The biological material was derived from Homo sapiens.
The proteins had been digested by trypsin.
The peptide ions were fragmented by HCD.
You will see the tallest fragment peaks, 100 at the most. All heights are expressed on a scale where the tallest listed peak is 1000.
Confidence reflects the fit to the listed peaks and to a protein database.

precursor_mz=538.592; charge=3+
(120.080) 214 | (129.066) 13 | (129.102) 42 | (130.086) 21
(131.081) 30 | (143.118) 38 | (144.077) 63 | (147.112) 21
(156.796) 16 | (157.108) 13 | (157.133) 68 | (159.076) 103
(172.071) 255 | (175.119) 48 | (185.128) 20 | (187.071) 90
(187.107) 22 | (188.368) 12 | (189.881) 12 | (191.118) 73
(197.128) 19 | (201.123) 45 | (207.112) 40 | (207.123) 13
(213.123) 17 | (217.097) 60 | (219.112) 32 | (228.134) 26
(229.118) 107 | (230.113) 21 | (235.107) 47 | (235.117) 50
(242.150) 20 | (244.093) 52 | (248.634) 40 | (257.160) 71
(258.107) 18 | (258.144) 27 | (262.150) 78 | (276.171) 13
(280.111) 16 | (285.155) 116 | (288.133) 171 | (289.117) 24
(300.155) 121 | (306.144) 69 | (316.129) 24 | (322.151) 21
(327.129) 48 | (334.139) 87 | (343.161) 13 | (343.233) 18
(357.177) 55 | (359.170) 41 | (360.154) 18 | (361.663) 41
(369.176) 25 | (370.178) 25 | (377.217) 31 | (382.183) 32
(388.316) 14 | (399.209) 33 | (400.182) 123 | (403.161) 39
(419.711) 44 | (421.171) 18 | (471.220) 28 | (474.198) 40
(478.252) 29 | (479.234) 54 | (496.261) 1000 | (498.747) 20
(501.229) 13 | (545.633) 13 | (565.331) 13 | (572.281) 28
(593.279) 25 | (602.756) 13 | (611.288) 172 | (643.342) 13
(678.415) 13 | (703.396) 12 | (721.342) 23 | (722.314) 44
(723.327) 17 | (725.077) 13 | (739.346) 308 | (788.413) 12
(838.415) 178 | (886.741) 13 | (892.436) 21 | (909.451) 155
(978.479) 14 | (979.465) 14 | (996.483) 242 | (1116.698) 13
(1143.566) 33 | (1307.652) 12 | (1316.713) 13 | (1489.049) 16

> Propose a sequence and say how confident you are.
[+43.0058]-GALDAFSAVQDPHSR, probability 99%

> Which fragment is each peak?
* 175.12 = y1+ +R
* 262.15 = y2+ +S
* 399.21 = y3+ +H
* 496.26 = y4+ +P
* 248.63 = y4++
* 611.29 = y5+ +D
* 306.14 = y5++
* 739.35 = y6+ +Q
* 370.18 = y6++
* 838.42 = y7+ +V
* 419.71 = y7++
* 909.45 = y8+ +A
* 996.48 = y9+ +S
* 498.75 = y9++
* 572.28 = y10++ +F
* 172.07 = b2+ +[+43.0058]-GA
* 285.16 = b3+ +L
* 400.18 = b4+ +D
* 471.22 = b5+ +A
* 157.11 = y1-H2O+
* 382.18 = y3-NH3+
* 478.25 = y4-H2O+
* 479.23 = y4-NH3+
* 593.28 = y5-H2O+
* 721.34 = y6-H2O+
* 722.31 = y6-NH3+
* 361.66 = y6-NH3++
* 978.48 = y9-H2O+
* 979.47 = y9-NH3+
* 144.08 = a2+
* 257.16 = a3+
* 131.08 = int(SA-CO)
* 157.13 = int(AL-CO)
* 159.08 = int(SA)
* 185.13 = int(AL)
* 187.07 = int(DA)
* 191.12 = int(AF-CO)
* 201.12 = int(LD-CO)
* 207.11 = int(FS-CO)
* 207.12 = int(PH-CO)
* 217.10 = int(FS-H2O)
* 219.11 = int(AF)
* 228.13 = int(VQ)
* 229.12 = int(LD)
* 235.11 = int(FS)
* 235.12 = int(PH)
* 244.09 = int(QD)
* 258.14 = int(SAV)
* 300.16 = int(ALD)
* 322.15 = int(PHS)
* 334.14 = int(DAF)
* 343.16 = int(VQD)
* 421.17 = int(DAFS)
* 120.08 = imm. F

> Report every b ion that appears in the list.
b2, b3, b4 and b5.

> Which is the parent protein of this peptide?
Neutrophil cytosol factor 2 (NCF2, P19878), residues 24 to 38.

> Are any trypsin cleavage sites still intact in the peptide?
Missed cleavages: none.

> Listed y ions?
y1, y2, y3, y4, y5, y6, y7, y8, y9 and y10.